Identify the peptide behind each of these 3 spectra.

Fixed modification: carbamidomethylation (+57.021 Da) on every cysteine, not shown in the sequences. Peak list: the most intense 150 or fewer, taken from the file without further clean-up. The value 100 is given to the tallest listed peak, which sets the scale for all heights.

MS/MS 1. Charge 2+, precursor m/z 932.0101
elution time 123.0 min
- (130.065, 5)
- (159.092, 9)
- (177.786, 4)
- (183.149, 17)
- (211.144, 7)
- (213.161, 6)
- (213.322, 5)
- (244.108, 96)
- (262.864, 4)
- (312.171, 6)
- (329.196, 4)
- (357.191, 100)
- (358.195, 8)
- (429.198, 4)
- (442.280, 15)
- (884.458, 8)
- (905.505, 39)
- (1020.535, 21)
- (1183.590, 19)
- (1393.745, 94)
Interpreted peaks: 905.505 [y8], 1020.535 [y9 +N[+0.9840]], 1183.590 [y10 +Y], 1393.745 [y12 +PL], 244.108 [b2 +WG], 357.191 [b3 +L], 329.196 [a3], 183.149 [int(IP-CO)], 211.144 [int(IP)], 159.092 [immonium W], 358.195 [b3 M+1]
Likeliest peptide: WGLIPLYN[+0.9840]GPQIYTVK (90%)

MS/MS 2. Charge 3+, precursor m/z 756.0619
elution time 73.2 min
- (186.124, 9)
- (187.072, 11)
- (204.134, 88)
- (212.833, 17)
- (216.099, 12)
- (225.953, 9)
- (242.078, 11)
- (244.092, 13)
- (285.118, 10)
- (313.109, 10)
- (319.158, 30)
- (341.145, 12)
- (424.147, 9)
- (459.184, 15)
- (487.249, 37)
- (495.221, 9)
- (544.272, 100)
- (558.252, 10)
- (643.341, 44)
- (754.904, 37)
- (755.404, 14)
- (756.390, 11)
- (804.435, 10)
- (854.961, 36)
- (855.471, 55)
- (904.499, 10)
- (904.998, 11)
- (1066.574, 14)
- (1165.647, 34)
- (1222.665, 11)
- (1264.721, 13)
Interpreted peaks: 204.134 [y2 +GK], 319.158 [y3 +D], 487.249 [y5 +PA], 544.272 [y6 +G], 643.341 [y7 +V], 804.435 [y16^2+], 854.961 [y17^2+ +T], 904.499 [y18^2+ +V], 187.072 [b2 +AN[+0.9840]], 244.092 [b3 +G], 459.184 [b5 +SQ], 558.252 [b6 +V], 186.124 [y2-H2O], 313.109 [b4-H2O], 216.099 [a3], 341.145 [int(GPAD)], 904.998 [y18^2+ M+1]
Likeliest peptide: AN[+0.9840]GSQVTVGVRPEDIVVGPADGK (90%)

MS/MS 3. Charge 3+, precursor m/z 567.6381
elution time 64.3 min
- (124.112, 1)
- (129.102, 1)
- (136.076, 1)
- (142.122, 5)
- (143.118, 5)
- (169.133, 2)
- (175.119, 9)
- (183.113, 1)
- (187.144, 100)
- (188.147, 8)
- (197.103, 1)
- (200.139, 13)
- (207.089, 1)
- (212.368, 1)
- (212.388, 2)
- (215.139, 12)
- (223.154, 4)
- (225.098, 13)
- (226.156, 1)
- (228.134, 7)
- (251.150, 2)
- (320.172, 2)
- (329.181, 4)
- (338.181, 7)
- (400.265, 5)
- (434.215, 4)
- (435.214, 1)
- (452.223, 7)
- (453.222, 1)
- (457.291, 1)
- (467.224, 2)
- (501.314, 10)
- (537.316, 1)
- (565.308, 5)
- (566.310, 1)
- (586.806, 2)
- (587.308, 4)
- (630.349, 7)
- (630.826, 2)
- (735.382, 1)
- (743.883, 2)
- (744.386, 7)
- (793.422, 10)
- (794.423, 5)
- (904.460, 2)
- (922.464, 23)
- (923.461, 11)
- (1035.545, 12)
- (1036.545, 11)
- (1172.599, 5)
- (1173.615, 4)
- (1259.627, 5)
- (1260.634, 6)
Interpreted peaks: 175.119 [y1 +R], 400.265 [y3 +PK], 501.314 [y4 +T], 630.349 [y5 +E], 793.422 [y6 +Y], 922.464 [y7 +E], 1035.545 [y8 +I], 1172.599 [y9 +H], 586.806 [y9^2+], 1259.627 [y10 +S], 743.883 [y12^2+ +NI], 215.139 [b2 +TI], 329.181 [b3 +N], 904.460 [y7-H2O], 187.144 [a2], 197.103 [int(SH-CO)], 200.139 [int(IN-CO)], 207.089 [int(SH-H2O)], 223.154 [int(HI-CO)], 225.098 [int(SH)], 226.156 [int(PK)], 228.134 [int(IN)], 251.150 [int(HI)], 320.172 [int(ISH-H2O)], 338.181 [int(ISH)], 452.223 [int(NISH)], 467.224 [int(SHIE)], 136.076 [immonium Y], 188.147 [a2 M+1], 453.222 [int(NISH) M+1], 794.423 [y6 M+1], 923.461 [y7 M+1], 1036.545 [y8 M+1], 1260.634 [y10 M+1]
Likeliest peptide: TINISHIEYETPKR (99%)

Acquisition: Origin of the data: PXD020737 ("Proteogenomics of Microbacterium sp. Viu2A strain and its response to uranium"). Derived from Microbacterium sp. Shotgun proteomics of the bacterium Microbacterium sp. Viu2A exposed to 10 µM uranyl nitrate versus an unexposed control. Cells were sampled 30 min, 4 h and 24 h after exposure, and proteins were identified against a database derived from the strain's complete genome. Conditions of this sample: strain: Viu2A. Proteins were proteolysed with trypsin. Instrument for these spectra: Q Exactive HF.